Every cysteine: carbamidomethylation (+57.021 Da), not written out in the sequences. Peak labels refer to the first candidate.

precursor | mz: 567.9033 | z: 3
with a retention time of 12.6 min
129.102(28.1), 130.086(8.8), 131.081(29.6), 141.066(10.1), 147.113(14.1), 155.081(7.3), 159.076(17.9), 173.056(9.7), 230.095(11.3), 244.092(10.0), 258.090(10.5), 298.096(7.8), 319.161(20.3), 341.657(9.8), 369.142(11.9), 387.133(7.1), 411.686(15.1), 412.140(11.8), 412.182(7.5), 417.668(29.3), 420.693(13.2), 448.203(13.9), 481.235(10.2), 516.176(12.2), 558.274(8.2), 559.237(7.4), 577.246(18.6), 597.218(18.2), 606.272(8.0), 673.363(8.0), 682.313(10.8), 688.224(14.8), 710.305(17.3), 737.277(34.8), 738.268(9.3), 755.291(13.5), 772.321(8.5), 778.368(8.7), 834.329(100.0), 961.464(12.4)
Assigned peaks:
834.329,y7
737.277,y6
131.081,a2
417.668,y7^2
129.102,y1-H2O
319.161,y3
577.246,y5
159.076,b2
688.224,int PCEEGD
147.113,y1
448.203,y4
755.291,b7
516.176,int PCEE
369.142,y6^2
412.140,int CHN
230.095,int PC-CO
258.090,int PC
141.066,b2-H2O
173.056,int GD
738.268,b7-NH3
130.086,y1-NH3
772.321,y13^2
298.096,int CH
559.237,y5-H2O
387.133,int PCE
Match: GTGQCHNIPCEEGDK - 99%
Mods: only the fixed ones; Formula: C66H104N22O27S2; Bond coverage: 8 of 14; Protein's organism: Homo sapiens; Measured neutral mass: 1700.688 Da; Order taken from the database: G1-T2, G3-N7, G13-D14

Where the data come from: The sample was sourced from Homo sapiens. Sample details: clinical group: histologically normal; time: adult; material: monocytes; extract: basic reversed-phase peptide fractionation; method: basic reversed-phase fractionation, LTQ Orbitrap Elite; fraction: 06. Fragment ions were generated by HCD.